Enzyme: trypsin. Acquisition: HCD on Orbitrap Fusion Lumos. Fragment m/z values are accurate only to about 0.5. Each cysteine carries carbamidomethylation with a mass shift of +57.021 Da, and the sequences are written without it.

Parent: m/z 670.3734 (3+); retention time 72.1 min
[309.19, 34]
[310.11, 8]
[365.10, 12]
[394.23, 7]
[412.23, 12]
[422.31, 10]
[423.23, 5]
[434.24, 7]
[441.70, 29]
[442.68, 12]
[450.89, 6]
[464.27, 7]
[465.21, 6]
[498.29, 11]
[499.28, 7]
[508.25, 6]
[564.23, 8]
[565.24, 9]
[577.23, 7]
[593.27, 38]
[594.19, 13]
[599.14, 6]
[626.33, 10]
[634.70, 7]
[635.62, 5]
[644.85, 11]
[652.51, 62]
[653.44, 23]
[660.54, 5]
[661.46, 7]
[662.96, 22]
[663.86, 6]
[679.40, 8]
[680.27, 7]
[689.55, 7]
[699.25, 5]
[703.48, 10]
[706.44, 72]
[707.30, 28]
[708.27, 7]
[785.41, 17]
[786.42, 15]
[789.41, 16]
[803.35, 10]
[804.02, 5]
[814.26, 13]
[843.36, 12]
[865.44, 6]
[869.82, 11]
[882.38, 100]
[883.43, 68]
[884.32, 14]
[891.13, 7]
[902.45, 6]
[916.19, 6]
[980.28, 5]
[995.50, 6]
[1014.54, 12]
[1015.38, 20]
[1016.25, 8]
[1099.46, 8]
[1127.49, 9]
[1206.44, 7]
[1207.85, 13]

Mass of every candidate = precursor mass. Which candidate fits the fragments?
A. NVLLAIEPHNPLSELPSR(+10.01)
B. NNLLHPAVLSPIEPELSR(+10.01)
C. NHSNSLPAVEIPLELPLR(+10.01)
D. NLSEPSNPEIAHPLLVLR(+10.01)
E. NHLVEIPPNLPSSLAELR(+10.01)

E, that is, NHLVEIPPNLPSSLAELR(+10.01). b and y ions matched in the spectrum: 2 for A, 5 for B, 3 for C, 4 for D and 17 for E.

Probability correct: 0.99
Fragment ions:
  365.10 b3
  441.70 y8++ or b8-H2O++
  450.89 b8++
  464.27 b4
  498.29 y4
  564.23 b10++
  593.27 b5
  594.19 b5 isotope
  652.51 y12++
  706.44 b6
  707.30 b6 isotope
  785.41 y7
  803.35 b7
  865.44 y8-NH3
  882.38 y8
  883.43 y8 isotope
  995.50 y9
  1014.54 b9
  1127.49 b10